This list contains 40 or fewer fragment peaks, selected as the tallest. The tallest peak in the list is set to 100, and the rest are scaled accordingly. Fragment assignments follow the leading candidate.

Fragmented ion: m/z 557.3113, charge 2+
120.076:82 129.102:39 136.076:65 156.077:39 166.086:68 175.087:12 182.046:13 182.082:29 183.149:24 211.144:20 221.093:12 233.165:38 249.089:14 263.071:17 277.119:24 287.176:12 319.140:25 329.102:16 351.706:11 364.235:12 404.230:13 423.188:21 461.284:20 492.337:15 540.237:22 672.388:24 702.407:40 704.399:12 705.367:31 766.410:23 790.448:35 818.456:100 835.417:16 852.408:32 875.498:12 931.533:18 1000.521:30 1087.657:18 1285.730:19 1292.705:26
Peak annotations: 166.086 [y1], 540.237 [y4], 1000.521 [y8], 211.144 [b2], 183.149 [a2], 364.235 [LLH internal], 461.284 [PLLH internal], 136.076 [Y immonium]
Candidate: LPLLHPNYF 95%
Modifications: none
Theoretical neutral mass: 1112.6019 Da
Source protein: Kelch-like protein 24 (KLHL24, Q6TFL4)
Residues: 257-265

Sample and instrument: Sample origin: Homo sapiens. Sample conditions: strain: C1R.B*35:01; material: B-lymphoblastoid cells; genotype: transfected with HLA-B*35:01; treatment: uninfected; extract: HLA class I peptides immunopurified with W6/32 antibody; fraction: pool 2. Protease treatment was omitted before the peptides were measured. Instrument = Q Exactive.